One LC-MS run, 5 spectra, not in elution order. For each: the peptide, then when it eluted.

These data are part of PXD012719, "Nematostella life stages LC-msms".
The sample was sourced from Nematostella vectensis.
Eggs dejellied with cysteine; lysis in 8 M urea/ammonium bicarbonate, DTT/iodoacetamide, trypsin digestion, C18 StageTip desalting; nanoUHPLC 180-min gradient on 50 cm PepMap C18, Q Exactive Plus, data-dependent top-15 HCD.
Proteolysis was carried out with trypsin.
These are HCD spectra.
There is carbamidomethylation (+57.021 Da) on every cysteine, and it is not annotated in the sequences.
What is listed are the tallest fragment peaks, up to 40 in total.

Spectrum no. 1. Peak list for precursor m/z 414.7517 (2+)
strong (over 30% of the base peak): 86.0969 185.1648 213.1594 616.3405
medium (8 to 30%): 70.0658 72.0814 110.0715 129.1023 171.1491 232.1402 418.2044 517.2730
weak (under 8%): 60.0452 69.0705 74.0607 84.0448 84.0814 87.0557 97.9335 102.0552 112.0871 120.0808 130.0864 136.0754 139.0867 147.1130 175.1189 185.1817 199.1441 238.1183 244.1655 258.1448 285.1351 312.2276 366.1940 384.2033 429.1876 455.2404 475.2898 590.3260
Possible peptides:
1. IVVVGEGR, 0.99
What each peak is: 72.0814: imm(V); 84.0448: imm(E-H2O); 86.0969: imm(L/I); 102.0552: imm(E); 112.0871: imm(R-NH3); 171.1491: int(VV-CO); 175.1189: y1; 185.1648: a2; 199.1441: int(VV); 213.1594: b2; 232.1402: y2; 312.2276: b3; 418.2044: y4; 517.2730: y5; 616.3405: y6
tR = 50.9 min

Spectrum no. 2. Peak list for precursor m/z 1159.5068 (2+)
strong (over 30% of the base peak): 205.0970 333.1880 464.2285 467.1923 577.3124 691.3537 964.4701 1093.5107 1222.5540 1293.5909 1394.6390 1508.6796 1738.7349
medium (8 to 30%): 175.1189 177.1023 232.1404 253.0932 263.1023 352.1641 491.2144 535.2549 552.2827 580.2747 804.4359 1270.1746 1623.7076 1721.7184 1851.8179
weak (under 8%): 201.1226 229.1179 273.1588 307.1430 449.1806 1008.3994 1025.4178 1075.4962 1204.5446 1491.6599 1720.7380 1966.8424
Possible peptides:
1. GFFDIDDNTAEECLNIMTGR, 0.99
What each peak is: 175.1189: y1; 177.1023: a2; 201.1226: int(DI-CO); 205.0970: b2; 229.1179: int(DI); 232.1404: y2; 263.1023: int(FD); 333.1880: y3; 352.1641: b3; 449.1806: b4-H2O; 464.2285: y4; 467.1923: b4; 491.2144: int(FDID); 552.2827: a5; 577.3124: y5; 580.2747: b5; 691.3537: y6; 804.4359: y7; 964.4701: y8; 1008.3994: b9-NH3; 1025.4178: b9; 1075.4962: y9-H2O; 1093.5107: y9; 1204.5446: y10-H2O; 1222.5540: y10; 1293.5909: y11; 1394.6390: y12; 1491.6599: y13-NH3; 1508.6796: y13; 1623.7076: y14; 1720.7380: y15-H2O; 1721.7184: y15-NH3; 1738.7349: y15; 1851.8179: y16; 1966.8424: y17
tR = 134.9 min

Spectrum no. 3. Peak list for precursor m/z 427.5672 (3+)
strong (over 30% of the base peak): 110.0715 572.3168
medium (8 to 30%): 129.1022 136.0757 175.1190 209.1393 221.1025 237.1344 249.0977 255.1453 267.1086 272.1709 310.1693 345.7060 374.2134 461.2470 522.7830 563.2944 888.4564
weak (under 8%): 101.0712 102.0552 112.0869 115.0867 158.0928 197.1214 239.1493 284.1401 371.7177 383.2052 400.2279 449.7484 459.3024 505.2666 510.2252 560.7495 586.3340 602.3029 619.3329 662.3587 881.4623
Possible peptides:
1. HVRPEVYQPR, 0.99
What each peak is: 101.0712: imm(Q); 102.0552: imm(E); 110.0715: imm(H); 112.0869: imm(R-NH3); 136.0757: imm(Y); 158.0928: y1-NH3; 175.1190: y1; 197.1214: b3^2+; 209.1393: a2; 237.1344: b2; 255.1453: y2-NH3; 272.1709: y2; 310.1693: b5^2+; 383.2052: y3-NH3; 400.2279: y3; 505.2666: b8^2+; 522.7830: y8^2+; 563.2944: y4; 572.3168: y9^2+; 602.3029: b5-NH3; 619.3329: b5; 662.3587: y5; 881.4623: b7; 888.4564: y7
tR = 46.4 min

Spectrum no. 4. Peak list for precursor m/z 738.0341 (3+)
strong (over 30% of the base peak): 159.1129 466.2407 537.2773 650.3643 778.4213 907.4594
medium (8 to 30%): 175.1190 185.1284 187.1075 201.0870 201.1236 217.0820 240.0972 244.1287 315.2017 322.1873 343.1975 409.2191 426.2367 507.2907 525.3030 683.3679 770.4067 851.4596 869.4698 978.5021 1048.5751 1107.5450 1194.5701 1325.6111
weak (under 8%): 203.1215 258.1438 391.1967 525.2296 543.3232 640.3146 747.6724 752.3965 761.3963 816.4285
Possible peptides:
1. SVGVTVASSVMSEAEQLAGSFR, 0.99
What each peak is: 159.1129: a2; 175.1190: y1; 185.1284: int(LA); 187.1075: b2; 201.0870: int(EA); 201.1236: int(VT); 217.0820: int(SE); 244.1287: b3; 258.1438: int(GVT); 315.2017: a4; 322.1873: y2; 343.1975: b4; 409.2191: y3; 426.2367: b5-H2O; 466.2407: y4; 525.3030: b6-H2O; 537.2773: y5; 650.3643: y6; 683.3679: b8-H2O; 761.3963: y7-NH3; 770.4067: b9-H2O; 778.4213: y7; 869.4698: b10-H2O; 907.4594: y8; 978.5021: y9; 1107.5450: y10; 1194.5701: y11; 1325.6111: y12
tR = 146.7 min

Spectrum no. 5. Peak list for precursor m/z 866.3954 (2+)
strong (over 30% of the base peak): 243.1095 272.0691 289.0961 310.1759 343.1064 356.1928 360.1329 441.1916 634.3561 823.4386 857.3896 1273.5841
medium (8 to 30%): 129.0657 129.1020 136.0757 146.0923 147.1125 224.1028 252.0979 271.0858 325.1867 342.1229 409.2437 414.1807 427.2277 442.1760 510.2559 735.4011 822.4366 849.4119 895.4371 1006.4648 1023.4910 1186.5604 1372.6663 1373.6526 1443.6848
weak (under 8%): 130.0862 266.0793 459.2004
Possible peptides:
1. QCAVSYQCTPQVYK, 0.99
What each peak is: 129.1020: y1-H2O; 130.0862: y1-NH3; 136.0757: imm(Y); 147.1125: y1; 271.0858: b2-H2O; 272.0691: b2-NH3; 289.0961: b2; 310.1759: y2; 325.1867: int(PQV); 342.1229: b3-H2O; 343.1064: b3-NH3; 360.1329: b3; 409.2437: y3; 441.1916: b4-H2O; 442.1760: b4-NH3; 459.2004: b4; 634.3561: y5; 735.4011: y6; 857.3896: p-H2O^2+; 895.4371: y7; 1006.4648: y8-NH3; 1023.4910: y8; 1186.5604: y9; 1273.5841: y10; 1372.6663: y11; 1443.6848: y12
tR = 61.7 min